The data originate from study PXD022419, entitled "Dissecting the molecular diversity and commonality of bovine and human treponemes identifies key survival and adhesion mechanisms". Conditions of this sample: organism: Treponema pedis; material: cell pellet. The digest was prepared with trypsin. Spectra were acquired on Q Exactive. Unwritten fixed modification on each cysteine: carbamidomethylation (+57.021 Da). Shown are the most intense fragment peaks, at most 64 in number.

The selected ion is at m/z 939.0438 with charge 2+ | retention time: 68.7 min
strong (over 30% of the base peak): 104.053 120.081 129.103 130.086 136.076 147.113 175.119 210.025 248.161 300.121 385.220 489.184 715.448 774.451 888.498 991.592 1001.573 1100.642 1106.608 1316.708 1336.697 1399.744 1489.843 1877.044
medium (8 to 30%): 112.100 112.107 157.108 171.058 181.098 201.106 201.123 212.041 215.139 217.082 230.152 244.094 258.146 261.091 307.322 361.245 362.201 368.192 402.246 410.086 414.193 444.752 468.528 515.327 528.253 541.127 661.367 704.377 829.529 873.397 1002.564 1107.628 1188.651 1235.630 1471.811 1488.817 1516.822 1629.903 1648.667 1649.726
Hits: {"RIDYLLNLVSETVITK": "confident"}
Formula: C85H145N21O26; Calculated mass: 1876.0670 Da; Error: +3.2 ppm; Explained intensity: 46%; Backbone bonds with an ion: 10 of 15; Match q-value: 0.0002; Measured neutral mass: 1876.073 Da; Stretches of unproven order: R1-D3, Y4-L5, S10-E11, T12-V13
Identified fragments: {"129.10": "y1-H2O+", "130.09": "y1-NH3+", "136.08": "Y immonium", "147.11": "y1+", "201.12": "int(TV)", "215.14": "int(IT)", "217.08": "int(SE)", "230.15": "y2-H2O+", "248.16": "y2+", "361.25": "y3+", "368.19": "b3-NH3+", "385.22": "b3+", "661.37": "b5+", "774.45": "b6+", "888.50": "b7+", "1001.57": "b8+", "1100.64": "b9+", "1316.71": "b11+", "1399.74": "b12-H2O+", "1516.82": "b13+", "1629.90": "b14+"}